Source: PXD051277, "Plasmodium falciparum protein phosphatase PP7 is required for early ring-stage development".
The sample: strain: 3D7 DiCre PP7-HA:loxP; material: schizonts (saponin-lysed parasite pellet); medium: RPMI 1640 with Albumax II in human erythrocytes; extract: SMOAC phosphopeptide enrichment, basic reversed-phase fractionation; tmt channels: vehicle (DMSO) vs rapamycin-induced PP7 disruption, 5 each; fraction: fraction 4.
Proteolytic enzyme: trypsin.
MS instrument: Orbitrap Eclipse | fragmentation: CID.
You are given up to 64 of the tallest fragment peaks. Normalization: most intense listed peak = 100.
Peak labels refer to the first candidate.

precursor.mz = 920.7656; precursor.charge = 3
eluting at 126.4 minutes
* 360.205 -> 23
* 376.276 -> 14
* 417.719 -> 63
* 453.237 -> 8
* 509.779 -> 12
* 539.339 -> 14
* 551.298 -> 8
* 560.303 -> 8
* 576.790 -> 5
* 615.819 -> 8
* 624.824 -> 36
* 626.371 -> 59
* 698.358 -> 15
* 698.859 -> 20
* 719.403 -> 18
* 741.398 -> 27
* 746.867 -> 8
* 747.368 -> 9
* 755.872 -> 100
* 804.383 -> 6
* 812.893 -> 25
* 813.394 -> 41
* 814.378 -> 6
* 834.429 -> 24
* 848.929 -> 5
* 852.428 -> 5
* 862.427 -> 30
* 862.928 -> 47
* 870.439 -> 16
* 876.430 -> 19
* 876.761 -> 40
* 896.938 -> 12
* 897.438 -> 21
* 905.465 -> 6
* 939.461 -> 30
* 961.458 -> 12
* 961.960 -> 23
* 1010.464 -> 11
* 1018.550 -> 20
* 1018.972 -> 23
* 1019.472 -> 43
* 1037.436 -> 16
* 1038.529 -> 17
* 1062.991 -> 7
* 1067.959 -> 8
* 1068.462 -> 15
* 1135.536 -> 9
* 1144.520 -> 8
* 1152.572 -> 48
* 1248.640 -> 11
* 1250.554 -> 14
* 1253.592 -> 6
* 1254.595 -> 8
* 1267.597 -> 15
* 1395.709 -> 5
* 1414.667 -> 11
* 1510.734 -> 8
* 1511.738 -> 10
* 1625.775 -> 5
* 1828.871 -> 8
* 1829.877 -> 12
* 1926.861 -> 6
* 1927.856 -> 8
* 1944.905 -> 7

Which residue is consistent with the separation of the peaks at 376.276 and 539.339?
Delta = 163.063; match: tyrosine (Y) (residue mass 163.063).

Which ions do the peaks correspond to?
376.28	y(1)
539.34	y(2)
626.37	y(3)
741.40	y(4)
870.44	y(5)
1037.44	y(6)
1250.55	y(8)
1926.86	y(14)
719.40	b(4)
360.21	b(4)++
834.43	b(5)
417.72	b(5)++
905.47	b(6)
453.24	b(6)++
1018.55	b(7)
509.78	b(7)++
560.30	b(8)++
1248.64	b(9)
624.82	b(9)++
1395.71	b(10)
698.36	b(10)++
1510.73	b(11)
755.87	b(11)++
812.89	b(12)++
862.43	b(13)++
1067.96	b(16)++
852.43	y(5)-H2O
939.46	y(6)-H3PO4
1038.53	y(7)-H3PO4
1152.57	y(8)-H3PO4
576.79	y(8)-H3PO4++
1267.60	y(9)-H3PO4
1414.67	y(10)-H3PO4
1828.87	y(14)-H3PO4
551.30	b(8)-H2O++
615.82	b(9)-H2O++
746.87	b(11)-H2O++
804.38	b(12)-NH3++
896.94	b(14)-H3PO4++
961.46	b(15)-H3PO4++
1018.97	b(16)-H3PO4++
698.86	b(10)++ iso1
747.37	b(11)-H2O++ iso1
813.39	b(12)++ iso1
862.93	b(13)++ iso1
897.44	b(14)-H3PO4++ iso1
961.96	b(15)-H3PO4++ iso1
1019.47	b(16)-H3PO4++ iso1
1068.46	b(16)++ iso1
1511.74	b(11) iso1
1829.88	y(14)-H3PO4 iso1
1927.86	y(14) iso1

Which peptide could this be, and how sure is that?
[TMT6plex]-RAFDDAITEFDNVS[Phospho]EDSYK[TMT6plex] (confidence 99%)

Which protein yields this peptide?
14-3-3 protein I (14-3-3I, C0H4V6), residues 209 to 227.

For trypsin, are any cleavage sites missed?
1, located after R1.

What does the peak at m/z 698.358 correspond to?
The peak at m/z 698.358 is assigned to b(10)++, which represents the first 10 residues (RAFDDAITEF), charge 2+.